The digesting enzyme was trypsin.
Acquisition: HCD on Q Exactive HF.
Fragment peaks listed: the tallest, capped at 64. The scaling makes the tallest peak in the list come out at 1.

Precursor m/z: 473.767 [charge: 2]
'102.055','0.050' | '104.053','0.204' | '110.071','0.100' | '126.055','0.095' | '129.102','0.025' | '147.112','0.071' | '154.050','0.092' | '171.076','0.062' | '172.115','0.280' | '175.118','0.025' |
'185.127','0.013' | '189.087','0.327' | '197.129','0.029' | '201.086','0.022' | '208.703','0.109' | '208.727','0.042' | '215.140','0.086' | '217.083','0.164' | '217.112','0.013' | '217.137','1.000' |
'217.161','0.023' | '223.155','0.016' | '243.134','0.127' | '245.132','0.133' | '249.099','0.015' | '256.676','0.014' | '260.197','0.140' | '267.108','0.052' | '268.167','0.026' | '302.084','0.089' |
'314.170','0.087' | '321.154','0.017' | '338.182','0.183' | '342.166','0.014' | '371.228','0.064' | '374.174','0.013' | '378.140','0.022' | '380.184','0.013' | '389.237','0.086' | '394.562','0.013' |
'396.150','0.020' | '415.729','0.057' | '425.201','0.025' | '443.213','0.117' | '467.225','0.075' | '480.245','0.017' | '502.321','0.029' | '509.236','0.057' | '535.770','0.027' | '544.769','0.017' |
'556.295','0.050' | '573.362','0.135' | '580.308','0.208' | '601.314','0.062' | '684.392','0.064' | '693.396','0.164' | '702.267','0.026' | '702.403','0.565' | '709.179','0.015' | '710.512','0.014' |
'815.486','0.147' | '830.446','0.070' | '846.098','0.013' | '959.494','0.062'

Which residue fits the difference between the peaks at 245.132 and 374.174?
The distance between the peaks is 129.042, which fits the residue mass of glutamate (E), 129.043.

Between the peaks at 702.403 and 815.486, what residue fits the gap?
Gap 113.083: leucine or isoleucine (L/I), residue mass 113.084.

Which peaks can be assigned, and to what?
147.112 y(1) +K, 260.197 y(2) +L, 389.237 y(3) +E, 502.321 y(4) +I, 573.362 y(5) +A, 702.403 y(6) +E, 815.486 y(7) +I, 245.132 b(2) +MI, 374.174 b(3) +E, 129.102 y(1)-H2O, 371.228 y(3)-H2O, 684.392 y(6)-H2O, 217.137 a(2), 185.127 internal AI, 201.086 internal EA, 215.140 internal IE-CO, 243.134 internal IE, 314.170 internal IEA, 443.213 internal EAIE, 102.055 imm. E, 104.053 imm. M

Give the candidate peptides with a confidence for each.
MIEAIELK
Confidence: 99%
Alternative assignments: none
Likely interfering peptide: SELEEHILEYR, 3+, precursor 473.24. Ions: 175.118 y(1), 217.083 b(2), 338.182 y(2), 467.225 y(3), 580.308 y(4), 693.396 y(5), 830.446 y(6), 959.494 y(7)